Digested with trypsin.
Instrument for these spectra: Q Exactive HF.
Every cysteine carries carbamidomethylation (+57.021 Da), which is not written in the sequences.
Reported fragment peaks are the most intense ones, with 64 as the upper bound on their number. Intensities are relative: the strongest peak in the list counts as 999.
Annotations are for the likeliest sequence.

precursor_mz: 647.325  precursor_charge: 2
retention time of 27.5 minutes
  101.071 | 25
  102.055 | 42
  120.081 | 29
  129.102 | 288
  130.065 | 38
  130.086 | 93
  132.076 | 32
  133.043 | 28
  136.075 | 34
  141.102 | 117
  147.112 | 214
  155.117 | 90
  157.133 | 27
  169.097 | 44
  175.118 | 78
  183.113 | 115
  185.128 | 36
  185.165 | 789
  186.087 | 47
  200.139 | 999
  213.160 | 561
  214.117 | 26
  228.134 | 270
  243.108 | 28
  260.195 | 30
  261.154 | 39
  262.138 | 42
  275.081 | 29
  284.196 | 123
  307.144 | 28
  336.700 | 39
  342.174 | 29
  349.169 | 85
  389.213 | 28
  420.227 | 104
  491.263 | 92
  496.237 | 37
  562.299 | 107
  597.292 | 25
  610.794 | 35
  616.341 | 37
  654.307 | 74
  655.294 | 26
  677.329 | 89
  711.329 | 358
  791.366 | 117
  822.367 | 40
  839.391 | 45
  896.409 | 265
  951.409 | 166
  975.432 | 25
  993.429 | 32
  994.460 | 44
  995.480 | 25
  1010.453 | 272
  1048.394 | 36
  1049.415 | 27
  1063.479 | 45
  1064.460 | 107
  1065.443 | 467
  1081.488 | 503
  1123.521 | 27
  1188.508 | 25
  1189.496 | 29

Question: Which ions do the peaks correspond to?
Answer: y1 +K (147.112), y2 +D (262.138), y3 +S (349.169), y4 +F (496.237), y5 +T (597.292), y6 +G (654.307), y7 +G (711.329), y8 +Q (839.391), y9 +G (896.409), y10 +N (1010.453), y11 +A (1081.488), b2 +VL (213.160), b3 +A (284.196), y1-H2O (129.102), y1-NH3 (130.086), y8-NH3 (822.367), y10-NH3 (993.429), y11-H2O (1063.479), y11-NH3 (1064.460), a2 (185.165), int LA-CO (157.133), int LA (185.128), int AN (186.087), int ANG (243.108), Q immonium (101.071), F immonium (120.081)

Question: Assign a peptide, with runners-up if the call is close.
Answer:
- VLANGQGGTFSDK (near certain, 99%)
Probably co-isolated: NINCNDAACLK, 2+, precursor 646.79. Ions: b2 (228.134), y2 (260.195), b3 (342.174), y3 (420.227), y4 (491.263), y5 (562.299), y6 (677.329), y7 (791.366), y9 (1065.443)